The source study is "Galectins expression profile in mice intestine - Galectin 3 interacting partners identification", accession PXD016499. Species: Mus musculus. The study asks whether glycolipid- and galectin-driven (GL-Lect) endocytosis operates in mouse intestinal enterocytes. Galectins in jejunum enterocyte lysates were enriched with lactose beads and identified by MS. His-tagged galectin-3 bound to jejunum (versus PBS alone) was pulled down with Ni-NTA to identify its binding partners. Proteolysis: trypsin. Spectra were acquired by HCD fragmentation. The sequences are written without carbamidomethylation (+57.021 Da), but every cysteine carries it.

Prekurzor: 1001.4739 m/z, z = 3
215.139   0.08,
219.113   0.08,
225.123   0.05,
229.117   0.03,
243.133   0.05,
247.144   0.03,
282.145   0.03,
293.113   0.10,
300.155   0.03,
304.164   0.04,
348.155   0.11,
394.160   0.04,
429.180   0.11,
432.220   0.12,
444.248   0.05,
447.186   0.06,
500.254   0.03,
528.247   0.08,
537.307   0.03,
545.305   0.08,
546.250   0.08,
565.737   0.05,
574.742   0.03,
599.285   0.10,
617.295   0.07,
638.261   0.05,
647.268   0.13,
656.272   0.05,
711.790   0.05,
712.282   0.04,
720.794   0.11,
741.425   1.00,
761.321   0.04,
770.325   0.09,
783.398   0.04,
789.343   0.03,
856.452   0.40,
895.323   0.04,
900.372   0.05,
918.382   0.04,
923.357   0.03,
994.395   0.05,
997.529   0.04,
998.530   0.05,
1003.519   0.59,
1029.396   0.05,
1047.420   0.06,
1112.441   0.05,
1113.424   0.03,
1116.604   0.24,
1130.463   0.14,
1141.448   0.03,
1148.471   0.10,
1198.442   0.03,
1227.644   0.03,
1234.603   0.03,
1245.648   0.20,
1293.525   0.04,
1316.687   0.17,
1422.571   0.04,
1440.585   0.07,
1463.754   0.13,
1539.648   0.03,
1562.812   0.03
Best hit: [Acetyl]-TVGM[Oxidation]VAGDEETYEVFAELFDPVIQER
Confidence in the match: 65%
Not ruled out: none
Observed mass: 3001.400 Da
Peaks accounted for: 215.14 [a2] | 219.11 [internal-FA] | 225.12 [b2-H2O] | 229.12 [internal-EV] | 243.13 [b2] | 247.14 [internal-VF] | 282.15 [b3-H2O] | 293.11 [internal-YE] | 300.16 [b3] | 304.16 [y2] | 348.16 [internal-FAE] | 394.16 [internal-ETY] | 429.18 [b4-H2O] | 432.22 [y3] | 447.19 [b4] | 528.25 [b5-H2O] | 545.31 [y4] | 546.25 [b5] | 599.29 [b6-H2O] | 617.30 [b6] | 741.43 [y6] | 789.34 [b8] | 856.45 [y7] | 900.37 [b9-H2O] | 918.38 [b9] | 1003.52 [y8] | 1047.42 [b10] | 1116.60 [y9] | 1130.46 [b11-H2O] | 1148.47 [b11] | 1227.64 [y10-H2O] | 1245.65 [y10] | 1293.53 [b12-H2O] | 1316.69 [y11] | 1422.57 [b13-H2O] | 1440.59 [b13] | 1463.75 [y12] | 1539.65 [b14] | 1562.81 [y13]